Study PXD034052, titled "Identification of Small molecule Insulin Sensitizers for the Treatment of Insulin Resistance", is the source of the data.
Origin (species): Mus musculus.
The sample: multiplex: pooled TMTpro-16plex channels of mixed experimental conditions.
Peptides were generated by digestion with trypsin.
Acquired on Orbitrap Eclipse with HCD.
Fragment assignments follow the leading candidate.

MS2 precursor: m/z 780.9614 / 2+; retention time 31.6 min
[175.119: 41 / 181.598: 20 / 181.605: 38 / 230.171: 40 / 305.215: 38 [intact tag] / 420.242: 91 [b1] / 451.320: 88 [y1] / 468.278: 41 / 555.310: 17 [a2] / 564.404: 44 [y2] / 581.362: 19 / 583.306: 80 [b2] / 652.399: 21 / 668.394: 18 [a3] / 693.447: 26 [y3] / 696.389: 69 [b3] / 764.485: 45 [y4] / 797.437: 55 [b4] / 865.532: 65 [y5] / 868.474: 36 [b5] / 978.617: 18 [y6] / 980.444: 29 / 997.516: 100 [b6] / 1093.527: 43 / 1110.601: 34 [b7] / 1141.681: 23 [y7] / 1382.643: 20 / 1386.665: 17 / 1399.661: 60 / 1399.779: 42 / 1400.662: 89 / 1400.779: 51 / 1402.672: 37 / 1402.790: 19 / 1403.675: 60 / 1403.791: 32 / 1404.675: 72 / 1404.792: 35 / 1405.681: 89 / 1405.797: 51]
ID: [TMTpro]-DYITAEIK[TMTpro]
ID confidence: almost certain
Not ruled out: none close
Modified residues: a TMTpro tag on the N-terminus and a TMTpro tag on K8
Elemental formula: C59[13C]14H119N11[15N]4O21
Precursor error: +1.7 ppm
Intensity explained: 47%
Organism: Mus musculus
Measured neutral mass: 1559.908 Da